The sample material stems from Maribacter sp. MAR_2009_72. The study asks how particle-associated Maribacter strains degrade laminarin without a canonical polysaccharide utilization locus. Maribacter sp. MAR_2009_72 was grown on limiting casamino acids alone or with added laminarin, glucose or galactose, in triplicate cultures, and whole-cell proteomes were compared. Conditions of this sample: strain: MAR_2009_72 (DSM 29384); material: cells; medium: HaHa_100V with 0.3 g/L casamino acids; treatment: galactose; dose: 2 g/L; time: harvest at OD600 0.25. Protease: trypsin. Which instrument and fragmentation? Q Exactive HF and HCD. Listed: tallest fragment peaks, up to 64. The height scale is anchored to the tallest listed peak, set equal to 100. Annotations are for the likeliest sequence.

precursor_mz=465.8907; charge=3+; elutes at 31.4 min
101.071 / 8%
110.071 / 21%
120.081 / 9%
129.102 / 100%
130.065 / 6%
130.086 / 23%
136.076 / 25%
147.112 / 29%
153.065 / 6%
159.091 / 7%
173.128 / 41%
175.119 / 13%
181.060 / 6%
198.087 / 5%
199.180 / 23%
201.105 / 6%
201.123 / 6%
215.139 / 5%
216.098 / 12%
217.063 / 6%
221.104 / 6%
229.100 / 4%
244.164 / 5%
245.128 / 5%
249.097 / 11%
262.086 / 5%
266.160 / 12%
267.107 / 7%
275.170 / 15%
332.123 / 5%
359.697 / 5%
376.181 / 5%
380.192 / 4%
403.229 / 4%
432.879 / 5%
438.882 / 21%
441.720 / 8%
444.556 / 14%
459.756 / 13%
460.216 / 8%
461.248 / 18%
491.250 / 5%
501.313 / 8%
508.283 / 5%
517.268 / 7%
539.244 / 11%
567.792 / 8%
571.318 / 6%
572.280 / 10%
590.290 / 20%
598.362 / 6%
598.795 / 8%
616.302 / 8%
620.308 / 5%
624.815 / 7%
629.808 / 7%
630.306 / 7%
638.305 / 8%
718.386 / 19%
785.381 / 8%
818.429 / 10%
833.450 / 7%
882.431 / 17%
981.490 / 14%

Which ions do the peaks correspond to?
147.112 is y_1 | 275.170 is y_3 | 461.248 is y_4 | 590.290 is y_5 | 718.386 is y_6 | 359.697 is y_6 2+ | 459.756 is y_8 2+ | 517.268 is y_9 2+ | 567.792 is y_10 2+ | 624.815 is y_11 2+ | 262.086 is b_2 | 129.102 is y_1-H2O | 130.086 is y_1-NH3 | 201.123 is y_2-NH3 | 572.280 is y_5-H2O | 616.302 is y_11-NH3 2+ | 198.087 is b_2-CH4SO | 444.556 is precursor-CH4SO 3+ | 460.216 is precursor-NH3 3+ | 159.091 is imm(W)

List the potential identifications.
{"M[+15.9949]NTDSLKEWGAK": "very high, 99%"}

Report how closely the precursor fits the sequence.
The m/z should be 465.8906 in theory, so the error is +0.2 ppm.

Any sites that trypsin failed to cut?
The number of missed sites is 1: after K7.